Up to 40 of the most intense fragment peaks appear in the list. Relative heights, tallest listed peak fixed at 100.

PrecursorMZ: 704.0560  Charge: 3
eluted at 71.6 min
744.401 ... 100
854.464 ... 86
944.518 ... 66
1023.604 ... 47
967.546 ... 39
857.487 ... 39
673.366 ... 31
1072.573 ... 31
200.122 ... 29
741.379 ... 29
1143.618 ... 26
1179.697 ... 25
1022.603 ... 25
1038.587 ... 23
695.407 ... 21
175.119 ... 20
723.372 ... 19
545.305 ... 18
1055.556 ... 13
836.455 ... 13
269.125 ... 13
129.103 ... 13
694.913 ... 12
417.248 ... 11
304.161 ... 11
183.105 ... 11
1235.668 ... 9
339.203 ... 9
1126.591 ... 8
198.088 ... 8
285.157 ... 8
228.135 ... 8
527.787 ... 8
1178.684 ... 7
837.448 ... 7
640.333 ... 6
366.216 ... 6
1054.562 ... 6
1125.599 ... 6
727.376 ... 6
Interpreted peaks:
* 175.119 = y1 +R
* 304.161 = y2 +E
* 417.248 = y3 +L
* 545.305 = y4 +Q
* 673.366 = y5 +Q
* 744.401 = y6 +A
* 857.487 = y7 +I
* 944.518 = y8 +S
* 1072.573 = y9 +Q
* 1143.618 = y10 +A
* 640.333 = b6
* 741.379 = b7 +T
* 854.464 = b8 +L
* 967.546 = b9 +I
* 1038.587 = b10 +A
* 200.122 = y3-H2O^2
* 727.376 = y6-NH3
* 1054.562 = y9-H2O
* 1055.556 = y9-NH3
* 527.787 = y9-H2O^2
* 1125.599 = y10-H2O
* 1126.591 = y10-NH3
* 723.372 = b7-H2O
* 836.455 = b8-H2O
* 837.448 = b8-NH3
* 1235.668 = b12-H2O
Best candidate: KPEVDATLIAQSIAQQLER (prob. 99%)
Calculated monoisotopic mass: 2109.1430 Da
Precursor error: +1.5 ppm
Explained intensity: 76%
Cleavages seen: 13 of 18
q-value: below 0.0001
Precursor neutral mass: 2109.146 Da
Residues whose order the peaks leave open: K1-A6

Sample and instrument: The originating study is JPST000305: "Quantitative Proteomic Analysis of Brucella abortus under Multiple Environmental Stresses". The sample analysed here came from Brucella abortus. The sample: strain: 104-M; material: cells. The protein sample was treated with trypsin for digestion. Data were collected on Q Exactive.